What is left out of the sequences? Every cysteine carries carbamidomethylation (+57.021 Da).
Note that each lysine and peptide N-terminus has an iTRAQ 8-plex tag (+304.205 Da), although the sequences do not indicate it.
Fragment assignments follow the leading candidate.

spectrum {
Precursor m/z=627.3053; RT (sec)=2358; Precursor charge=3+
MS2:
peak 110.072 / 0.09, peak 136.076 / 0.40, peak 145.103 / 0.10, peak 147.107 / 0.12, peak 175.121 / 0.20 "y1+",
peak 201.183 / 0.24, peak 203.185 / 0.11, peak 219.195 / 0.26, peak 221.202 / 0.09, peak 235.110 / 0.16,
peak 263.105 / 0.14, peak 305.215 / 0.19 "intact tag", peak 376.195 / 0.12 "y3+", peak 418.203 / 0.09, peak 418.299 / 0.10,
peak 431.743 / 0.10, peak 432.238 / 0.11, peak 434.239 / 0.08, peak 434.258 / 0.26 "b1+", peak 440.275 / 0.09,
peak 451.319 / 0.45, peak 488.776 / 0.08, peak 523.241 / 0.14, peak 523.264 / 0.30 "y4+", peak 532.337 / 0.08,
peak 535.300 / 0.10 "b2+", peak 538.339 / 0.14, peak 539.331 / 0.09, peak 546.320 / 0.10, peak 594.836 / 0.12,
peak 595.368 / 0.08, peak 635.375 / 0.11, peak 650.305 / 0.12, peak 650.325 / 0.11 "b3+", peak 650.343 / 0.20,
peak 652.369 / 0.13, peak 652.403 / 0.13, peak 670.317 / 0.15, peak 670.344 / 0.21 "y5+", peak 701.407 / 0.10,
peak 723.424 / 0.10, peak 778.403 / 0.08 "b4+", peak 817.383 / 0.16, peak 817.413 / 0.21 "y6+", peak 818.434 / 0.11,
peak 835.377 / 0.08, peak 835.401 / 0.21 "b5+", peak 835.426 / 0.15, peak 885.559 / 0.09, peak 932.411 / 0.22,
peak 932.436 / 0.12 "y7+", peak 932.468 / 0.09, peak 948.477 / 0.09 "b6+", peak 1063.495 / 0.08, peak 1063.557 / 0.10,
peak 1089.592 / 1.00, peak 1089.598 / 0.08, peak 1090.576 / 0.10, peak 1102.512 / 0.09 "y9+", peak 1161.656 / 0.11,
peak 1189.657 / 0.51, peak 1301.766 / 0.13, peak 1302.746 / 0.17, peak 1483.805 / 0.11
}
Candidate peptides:
  ETDQGIDFFFSNR 0.99
Mods: only the fixed ones; Molecular formula: C77[13C]7H122N21[15N]O27; Calculated monoisotopic mass: 1878.9055 Da; Intensity explained: 23%; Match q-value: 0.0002; Observed mass: 1878.894 Da; Order not fixed by the main ion series: S11-N12

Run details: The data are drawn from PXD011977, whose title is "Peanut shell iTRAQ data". In terms of species, the sample is from Arachis hypogaea. Recorded for this sample: run type: fraction series; material: shell; extract: high-pH reversed-phase peptide fraction; itraq channels: mixed treatment conditions. Digestion protease: trypsin. The measurements were made on TripleTOF 5600.